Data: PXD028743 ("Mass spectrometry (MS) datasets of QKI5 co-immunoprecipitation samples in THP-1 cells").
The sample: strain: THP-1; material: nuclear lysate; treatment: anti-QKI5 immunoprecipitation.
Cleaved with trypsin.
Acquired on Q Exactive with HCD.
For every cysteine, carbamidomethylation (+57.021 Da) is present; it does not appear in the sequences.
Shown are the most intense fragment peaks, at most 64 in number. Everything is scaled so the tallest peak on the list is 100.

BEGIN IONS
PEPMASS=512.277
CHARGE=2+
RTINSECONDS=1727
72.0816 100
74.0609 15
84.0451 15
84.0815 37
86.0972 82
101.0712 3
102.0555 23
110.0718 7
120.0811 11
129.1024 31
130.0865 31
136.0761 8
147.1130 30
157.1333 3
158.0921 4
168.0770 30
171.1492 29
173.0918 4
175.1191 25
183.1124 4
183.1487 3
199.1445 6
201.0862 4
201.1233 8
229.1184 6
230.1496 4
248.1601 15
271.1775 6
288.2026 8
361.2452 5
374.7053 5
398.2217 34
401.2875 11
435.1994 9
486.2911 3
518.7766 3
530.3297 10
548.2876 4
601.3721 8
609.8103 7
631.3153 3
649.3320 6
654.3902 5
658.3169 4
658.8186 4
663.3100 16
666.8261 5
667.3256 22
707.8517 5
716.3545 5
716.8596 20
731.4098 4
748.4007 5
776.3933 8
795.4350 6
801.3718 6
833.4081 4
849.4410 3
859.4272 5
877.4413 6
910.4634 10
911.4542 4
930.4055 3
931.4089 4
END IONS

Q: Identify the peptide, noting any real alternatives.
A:
#1 LDYRDITK | 99%

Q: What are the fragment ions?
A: 147.1130: y1, 248.1601: y2, 361.2452: y3, 795.4350: y6, 398.2217: y6²⁺, 910.4634: y7, 229.1184: b2, 548.2876: b4, 663.3100: b5, 776.3933: b6, 877.4413: b7, 129.1024: y1-H2O, 130.0865: y1-NH3, 230.1496: y2-H2O, 859.4272: b7-H2O, 201.1233: a2, 748.4007: a6, 849.4410: a7, 435.1994: internal DYR, 74.0609: imm T, 84.0815: imm K-NH3, 86.0972: imm L/I, 136.0761: imm Y

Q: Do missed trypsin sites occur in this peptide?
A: Missed cleavage count: 1; located after R4.

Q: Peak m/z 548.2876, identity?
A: The ion b4 gives the peak at m/z 548.2876; it corresponds to the first 4 residues (LDYR), charge 1+.

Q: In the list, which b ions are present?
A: b2, b4, b5, b6 and b7.

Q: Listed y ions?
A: y1, y2, y3, y6 and y7.